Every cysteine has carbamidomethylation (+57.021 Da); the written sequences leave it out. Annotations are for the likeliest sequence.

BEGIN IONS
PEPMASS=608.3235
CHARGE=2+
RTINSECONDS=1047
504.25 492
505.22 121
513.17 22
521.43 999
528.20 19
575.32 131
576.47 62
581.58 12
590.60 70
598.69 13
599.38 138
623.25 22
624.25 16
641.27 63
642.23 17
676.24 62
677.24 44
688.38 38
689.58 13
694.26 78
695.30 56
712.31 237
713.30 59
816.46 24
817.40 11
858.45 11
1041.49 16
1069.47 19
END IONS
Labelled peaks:
504.25  y4
575.32  y5 +A
688.38  y6 +L
816.46  y7 +Q
521.43  y9 2+ +PQ
528.20  b5
641.27  b6 +L
712.31  b7 +A
1069.47  b10 +PLM[+15.9949]
623.25  b6-H2O
694.26  b7-H2O
599.38  prec-H2O 2+
505.22  y4 M+1
576.47  y5 M+1
642.23  b6 M+1
713.30  b7 M+1
817.40  y7 M+1
Best hit: SSPQQLAPLM[+15.9949]K, almost certain, 99%
Chemical formula: C52H90N14O17S | Monoisotopic mass: 1214.6329 Da | Precursor error: -0.4 ppm | Backbone bonds with an ion: 6 of 10 | Observed mass: 1214.632 Da

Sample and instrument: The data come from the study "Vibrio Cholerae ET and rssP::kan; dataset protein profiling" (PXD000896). Taxonomy: Vibrio cholerae. Conditions of this sample: strain: N16961 (El Tor O1); material: culture supernatant; genotype: rssP::kan (rhombosortase VC1981 insertion mutant); medium: LB broth; fraction: gel segment 10. Protease used: trypsin. What were the spectra measured on? LTQ Orbitrap Velos. Fragments were measured at unit resolution, so match them within 0.5 m/z.